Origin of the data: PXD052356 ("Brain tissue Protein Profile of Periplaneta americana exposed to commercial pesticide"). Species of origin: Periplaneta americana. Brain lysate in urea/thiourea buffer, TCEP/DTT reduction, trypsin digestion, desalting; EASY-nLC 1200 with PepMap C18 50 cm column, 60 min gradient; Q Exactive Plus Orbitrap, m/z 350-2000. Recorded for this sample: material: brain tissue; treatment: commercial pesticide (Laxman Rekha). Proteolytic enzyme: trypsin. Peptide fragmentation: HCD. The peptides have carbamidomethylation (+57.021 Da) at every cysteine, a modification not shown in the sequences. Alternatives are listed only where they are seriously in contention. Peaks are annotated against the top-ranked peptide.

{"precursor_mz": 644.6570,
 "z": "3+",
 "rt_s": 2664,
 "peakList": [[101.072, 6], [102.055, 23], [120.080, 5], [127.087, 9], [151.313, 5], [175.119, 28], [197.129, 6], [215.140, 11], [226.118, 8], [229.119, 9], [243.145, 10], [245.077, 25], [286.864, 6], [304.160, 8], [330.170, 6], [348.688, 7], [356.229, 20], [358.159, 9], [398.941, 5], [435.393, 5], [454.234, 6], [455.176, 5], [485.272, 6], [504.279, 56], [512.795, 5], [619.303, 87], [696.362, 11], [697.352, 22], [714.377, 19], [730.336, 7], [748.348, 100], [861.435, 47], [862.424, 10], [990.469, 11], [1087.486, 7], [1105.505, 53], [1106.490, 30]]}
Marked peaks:
101.072 immonium Q
102.055 immonium E
175.119 y1
197.129 int TL-H2O
215.140 int TL
226.118 b2-NH3
229.119 int LD
243.145 b2
245.077 int DE
304.160 y2
348.688 b6-H2O++
356.229 b3
358.159 int LDE
485.272 b4
504.279 y4
619.303 y5
696.362 b6-H2O
697.352 b6-NH3
714.377 b6
730.336 y6-H2O
748.348 y6
861.435 y7
990.469 y8
1087.486 y9-H2O
1105.505 y9
Assignment: AK[+43.0058]LEQTLDELEDSLER, moderate, 75% or [+43.0058]-AKLEQTLDELEDSLER, very low, 15%
Source protein: Myosin heavy chain, muscle (ANN_16030, A0ABQ8SHU0)
Residues: 1598-1613